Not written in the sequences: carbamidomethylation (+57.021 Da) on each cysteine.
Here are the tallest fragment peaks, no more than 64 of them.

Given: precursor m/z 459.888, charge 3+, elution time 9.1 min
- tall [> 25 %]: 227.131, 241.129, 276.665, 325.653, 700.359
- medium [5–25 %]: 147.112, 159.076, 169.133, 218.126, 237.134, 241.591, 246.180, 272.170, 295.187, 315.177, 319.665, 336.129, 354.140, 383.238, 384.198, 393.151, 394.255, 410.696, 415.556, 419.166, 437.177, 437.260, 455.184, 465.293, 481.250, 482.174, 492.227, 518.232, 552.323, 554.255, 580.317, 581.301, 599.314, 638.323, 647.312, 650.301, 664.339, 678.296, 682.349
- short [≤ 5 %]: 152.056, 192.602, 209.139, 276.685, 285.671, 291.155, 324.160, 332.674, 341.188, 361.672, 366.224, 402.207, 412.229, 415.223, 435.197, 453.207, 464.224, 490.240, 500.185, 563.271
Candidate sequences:
* SARS[+79.9663]PVTSEHVK [secure]
Modified residues: phosphorylation on S4
Molecular formula: C54H93N18O22P
Intensity explained: 39%
Protein: Neurofilament protein (NF220, Q25388)
Observed mass: 1376.642 Da
Annotated peaks:
147.112: y1
159.076: b2
192.602: b4-98(2+)
241.129: b5-98(2+)
241.591: b4(2+)
246.180: y2
291.155: y5-18(2+)
315.177: b3
336.129: internal SEH-18
341.188: b7-98(2+)
354.140: internal SEH
383.238: y3
384.198: b4-98
453.207: internal SEHV
455.184: internal TSEH
481.250: b5-98
482.174: b4
580.317: b6-98
581.301: y5-18
599.314: y5
650.301: a6
678.296: b6
682.349: y6-18
700.359: y6

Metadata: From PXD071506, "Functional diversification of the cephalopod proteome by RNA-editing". Species in the dataset: Homo sapiens and Doryteuthis pealeii. Proteolysis was carried out with trypsin. Acquired on Orbitrap Exploris 480 with HCD.